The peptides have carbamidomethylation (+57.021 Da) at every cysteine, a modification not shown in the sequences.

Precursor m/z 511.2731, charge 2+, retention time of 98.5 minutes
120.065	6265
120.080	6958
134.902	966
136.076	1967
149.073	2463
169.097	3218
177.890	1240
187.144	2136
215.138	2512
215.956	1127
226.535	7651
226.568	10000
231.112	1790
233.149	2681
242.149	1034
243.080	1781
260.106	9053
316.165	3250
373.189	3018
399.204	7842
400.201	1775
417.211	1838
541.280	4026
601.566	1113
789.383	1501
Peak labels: 120.065 y1 | 120.080 immonium F | 169.097 int. PA | 215.138 y2-H2O | 233.149 y2 | 242.149 int. QL | 243.080 b2-NH3 | 260.106 b2 | 316.165 int. PAF | 373.189 b3 | 417.211 int. PAFT | 541.280 b5
Proposed peptide: MQLPAFTLT
Conf.: 0.99
Modified residues: none | Chemical formula: C47H76N10O13S | Calculated monoisotopic mass: 1020.5314 Da | Matched intensity: 52% | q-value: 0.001 | Organism: Fervidobacterium changbaicum | Neutral mass: 1020.532 Da | Cleavage: one end was not made by the enzyme | Order not shown by the fragments: M1-Q2, P4-A5, F6-T7

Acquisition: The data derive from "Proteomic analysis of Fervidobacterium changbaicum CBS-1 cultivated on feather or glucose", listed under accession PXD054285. Sampled organism(s): Fervidobacterium changbaicum. Sample conditions: strain: CBS-1; genome: CP026721. Digestion: trypsin. The spectra were recorded on Orbitrap Exploris 480.